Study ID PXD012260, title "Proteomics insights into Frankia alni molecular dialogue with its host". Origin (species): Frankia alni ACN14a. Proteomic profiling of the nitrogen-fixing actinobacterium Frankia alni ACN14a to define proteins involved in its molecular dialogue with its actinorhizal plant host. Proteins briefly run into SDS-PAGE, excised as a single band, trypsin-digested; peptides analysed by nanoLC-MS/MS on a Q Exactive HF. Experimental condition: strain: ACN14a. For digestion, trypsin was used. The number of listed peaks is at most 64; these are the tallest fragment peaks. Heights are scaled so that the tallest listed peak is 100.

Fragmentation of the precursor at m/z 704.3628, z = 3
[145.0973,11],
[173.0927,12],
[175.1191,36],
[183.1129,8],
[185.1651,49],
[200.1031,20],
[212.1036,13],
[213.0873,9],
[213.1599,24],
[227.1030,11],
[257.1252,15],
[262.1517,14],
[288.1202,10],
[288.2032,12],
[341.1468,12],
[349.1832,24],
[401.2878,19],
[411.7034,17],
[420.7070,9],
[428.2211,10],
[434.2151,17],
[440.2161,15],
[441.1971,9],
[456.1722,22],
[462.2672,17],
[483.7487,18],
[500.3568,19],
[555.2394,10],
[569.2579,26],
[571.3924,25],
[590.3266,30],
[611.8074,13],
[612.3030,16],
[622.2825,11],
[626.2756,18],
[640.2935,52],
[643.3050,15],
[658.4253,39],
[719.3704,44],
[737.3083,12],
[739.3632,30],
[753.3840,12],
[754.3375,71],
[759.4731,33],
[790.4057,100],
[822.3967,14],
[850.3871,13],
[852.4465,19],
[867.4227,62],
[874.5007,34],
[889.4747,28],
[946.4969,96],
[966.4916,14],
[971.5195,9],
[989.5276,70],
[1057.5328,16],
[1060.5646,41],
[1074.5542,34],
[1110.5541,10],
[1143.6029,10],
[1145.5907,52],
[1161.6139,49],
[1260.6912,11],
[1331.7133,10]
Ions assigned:
y1 175.1191
y2 262.1517
y3 349.1832
y4 462.2672
y5 590.3266
y6 719.3704
y7 790.4057
y8 889.4747
y9 946.4969
y10 1074.5542
y11 1145.5907
b2 212.1036
b3 341.1468
b4 440.2161
b5 555.2394
b6 626.2756
b7 754.3375
b8 867.4227
b9 966.4916
y10-NH3 1057.5328
b7-NH3 737.3083
b8-NH3 850.3871
int AQ 200.1031
int PE 227.1030
int AQG 257.1252
int PEVD 441.1971
int PEVDAQ 640.2935
Rank 1: NPEVDAQLVAQGVAEQLSSR
Match confidence: 99%
Elemental formula: C88H147N27O33 | Error: +0.5 ppm | Matched intensity: 52% | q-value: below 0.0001 | Source protein: Small ribosomal subunit protein uS3 (rpsC, Q0RRR5)
Likely interfering peptide: VLPDGGELAVTADDTSAVLLR/3 at m/z 704.71, with b2 213.1599, y2 288.2032, y3 401.2878, y4 500.3568, y5 571.3924, y6 658.4253, y7 759.4731, b9 852.4465, y8 874.5007, y9 989.5276, y10 1060.5646, y11 1161.6139, y13 1331.7133